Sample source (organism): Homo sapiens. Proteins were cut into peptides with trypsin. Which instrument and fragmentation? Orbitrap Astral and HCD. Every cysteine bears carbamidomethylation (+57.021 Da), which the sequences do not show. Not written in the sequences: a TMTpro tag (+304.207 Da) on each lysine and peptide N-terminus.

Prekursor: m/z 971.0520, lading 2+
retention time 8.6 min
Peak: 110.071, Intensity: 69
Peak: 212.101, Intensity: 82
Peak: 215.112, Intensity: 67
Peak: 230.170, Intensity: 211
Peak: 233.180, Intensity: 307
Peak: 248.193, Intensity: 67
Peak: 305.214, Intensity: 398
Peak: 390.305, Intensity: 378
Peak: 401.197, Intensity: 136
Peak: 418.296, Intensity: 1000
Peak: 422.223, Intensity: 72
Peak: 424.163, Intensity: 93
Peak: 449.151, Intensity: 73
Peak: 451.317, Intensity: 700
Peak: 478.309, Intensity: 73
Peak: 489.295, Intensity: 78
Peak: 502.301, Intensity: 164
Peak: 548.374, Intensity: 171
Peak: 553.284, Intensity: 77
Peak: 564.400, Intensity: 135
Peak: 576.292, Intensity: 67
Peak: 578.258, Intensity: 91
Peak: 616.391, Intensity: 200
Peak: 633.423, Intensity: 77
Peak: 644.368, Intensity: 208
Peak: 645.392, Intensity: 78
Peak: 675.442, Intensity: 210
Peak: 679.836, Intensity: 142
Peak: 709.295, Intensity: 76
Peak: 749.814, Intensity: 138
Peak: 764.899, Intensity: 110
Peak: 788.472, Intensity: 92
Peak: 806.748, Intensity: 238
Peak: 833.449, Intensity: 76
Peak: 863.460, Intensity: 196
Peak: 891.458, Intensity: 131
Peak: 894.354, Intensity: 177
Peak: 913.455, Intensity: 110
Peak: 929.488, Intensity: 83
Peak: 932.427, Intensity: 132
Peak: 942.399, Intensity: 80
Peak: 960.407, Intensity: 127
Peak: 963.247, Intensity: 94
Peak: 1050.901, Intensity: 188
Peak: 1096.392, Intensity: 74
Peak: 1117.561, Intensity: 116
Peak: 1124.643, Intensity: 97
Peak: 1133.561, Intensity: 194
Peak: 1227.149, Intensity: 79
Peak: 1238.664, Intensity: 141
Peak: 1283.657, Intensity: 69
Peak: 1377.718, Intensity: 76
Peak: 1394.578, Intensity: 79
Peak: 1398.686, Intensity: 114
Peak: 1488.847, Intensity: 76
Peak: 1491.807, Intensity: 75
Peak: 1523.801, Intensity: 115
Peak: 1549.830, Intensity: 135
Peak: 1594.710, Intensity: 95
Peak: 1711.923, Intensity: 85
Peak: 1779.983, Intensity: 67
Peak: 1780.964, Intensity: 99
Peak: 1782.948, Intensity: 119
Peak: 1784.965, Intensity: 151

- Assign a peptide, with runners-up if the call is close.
  LPTSGGCSALELK
Match probability: 99%

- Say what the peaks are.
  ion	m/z
tag ion	305.214
a1	390.305
SALE internal	401.197
b1	418.296
y1	451.317
y2	564.400
b3	616.391
y3-H2O	675.442
b9-H2O	1117.561
y9	1238.664
y12	1523.801

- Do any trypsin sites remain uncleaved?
  Count: 0.

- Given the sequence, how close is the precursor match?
  m/z (calc) = 971.0522; error = -0.2 ppm.

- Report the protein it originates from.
  Arsenite methyltransferase (AS3MT, Q9HBK9), residues 328 to 340.

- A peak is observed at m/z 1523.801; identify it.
  The peak at m/z 1523.801 is y12: the last 12 residues (PTSGGCSALELK), charge 1+.